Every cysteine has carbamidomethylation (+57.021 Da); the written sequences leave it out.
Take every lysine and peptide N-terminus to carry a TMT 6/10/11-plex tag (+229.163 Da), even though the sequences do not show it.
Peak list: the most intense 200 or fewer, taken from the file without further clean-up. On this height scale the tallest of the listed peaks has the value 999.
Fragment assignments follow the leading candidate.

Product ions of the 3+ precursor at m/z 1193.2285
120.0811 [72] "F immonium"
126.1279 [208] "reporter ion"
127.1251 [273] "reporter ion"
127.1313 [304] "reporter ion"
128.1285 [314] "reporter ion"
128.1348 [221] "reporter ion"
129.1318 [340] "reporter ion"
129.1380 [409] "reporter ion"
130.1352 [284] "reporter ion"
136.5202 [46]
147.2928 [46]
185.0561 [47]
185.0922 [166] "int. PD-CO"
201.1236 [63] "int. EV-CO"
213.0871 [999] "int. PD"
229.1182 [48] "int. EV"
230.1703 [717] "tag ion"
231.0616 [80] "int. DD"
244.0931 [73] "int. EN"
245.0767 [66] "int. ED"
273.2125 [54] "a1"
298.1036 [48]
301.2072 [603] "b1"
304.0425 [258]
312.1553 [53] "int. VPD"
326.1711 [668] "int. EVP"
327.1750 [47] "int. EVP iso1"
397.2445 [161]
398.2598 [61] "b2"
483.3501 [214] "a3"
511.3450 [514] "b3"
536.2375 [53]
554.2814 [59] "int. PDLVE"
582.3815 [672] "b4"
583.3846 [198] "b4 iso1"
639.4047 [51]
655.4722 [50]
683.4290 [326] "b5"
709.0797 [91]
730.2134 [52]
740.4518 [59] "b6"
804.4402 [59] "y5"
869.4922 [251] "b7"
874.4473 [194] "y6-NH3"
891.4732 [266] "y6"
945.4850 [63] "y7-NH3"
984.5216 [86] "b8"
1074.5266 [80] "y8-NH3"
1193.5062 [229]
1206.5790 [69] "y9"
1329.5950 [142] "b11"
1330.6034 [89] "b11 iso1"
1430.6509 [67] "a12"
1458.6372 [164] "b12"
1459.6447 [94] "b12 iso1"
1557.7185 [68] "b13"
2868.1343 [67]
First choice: APLATGEDDDDEVPDLVENFDEASKNEAN, probability 98%
PTMs: only the fixed ones
Chemical formula: C145[13C]8H235N35[15N]2O61
Matched intensity: 89%
Cleavages seen: 14 of 28
Stretches of unproven order: P14-F20, D21-A23, K25-N29

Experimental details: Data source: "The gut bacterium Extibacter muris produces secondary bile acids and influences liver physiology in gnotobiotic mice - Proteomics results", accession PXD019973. Species of origin: Mus musculus. The protease used was trypsin. Data acquired on Q Exactive HF.